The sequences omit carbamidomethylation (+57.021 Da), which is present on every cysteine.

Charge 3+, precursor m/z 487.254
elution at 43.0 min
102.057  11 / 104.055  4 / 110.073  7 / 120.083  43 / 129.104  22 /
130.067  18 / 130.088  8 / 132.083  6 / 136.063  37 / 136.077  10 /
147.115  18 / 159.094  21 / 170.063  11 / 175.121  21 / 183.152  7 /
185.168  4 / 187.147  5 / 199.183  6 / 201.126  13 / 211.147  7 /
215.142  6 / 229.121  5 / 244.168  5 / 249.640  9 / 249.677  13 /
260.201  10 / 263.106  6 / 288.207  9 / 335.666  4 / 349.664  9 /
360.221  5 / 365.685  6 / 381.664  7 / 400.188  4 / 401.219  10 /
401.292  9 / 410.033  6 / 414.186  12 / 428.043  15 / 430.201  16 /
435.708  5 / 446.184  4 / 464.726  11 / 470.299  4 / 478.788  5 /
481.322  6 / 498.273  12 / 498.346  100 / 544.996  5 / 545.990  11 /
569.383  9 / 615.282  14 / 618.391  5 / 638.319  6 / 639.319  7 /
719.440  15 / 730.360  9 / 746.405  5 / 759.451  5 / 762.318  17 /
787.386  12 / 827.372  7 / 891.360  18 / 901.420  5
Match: DLRDDM[+15.9949]EAPLLR - 0.99
PTMs: oxidation on M6 | Molecular formula: C60H102N18O22S | Intensity explained: 35% | Cleavages seen: 8 of 11 | Protein match: RNA helicase transcriptional accessory protein (tex, A0A1D2LP95) | Protein's organism: Brochothrix thermosphacta | Neutral mass: 1458.740 Da | Residues the ladder does not order: D1-L2, R3-D5
Peak labels: Imm-E at 102.057; Imm-M at 104.055; y1 at 175.121; a2 at 201.126; b2 at 229.121; y4++ at 249.677; y2 at 288.207; b6++ at 381.664; y3 at 401.292; b7++ at 446.184; y4-NH3 at 481.322; y4 at 498.346; y5 at 569.383; b5 at 615.282; b6 at 762.318; b7 at 891.360

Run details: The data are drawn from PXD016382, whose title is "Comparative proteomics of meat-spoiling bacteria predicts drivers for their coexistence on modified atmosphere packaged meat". The sample: material: bacterial cells; medium: meat simulation medium; time: exponential growth phase. The peptides come from proteins digested with trypsin. Spectra from Q Exactive HF-X, fragmentation method HCD.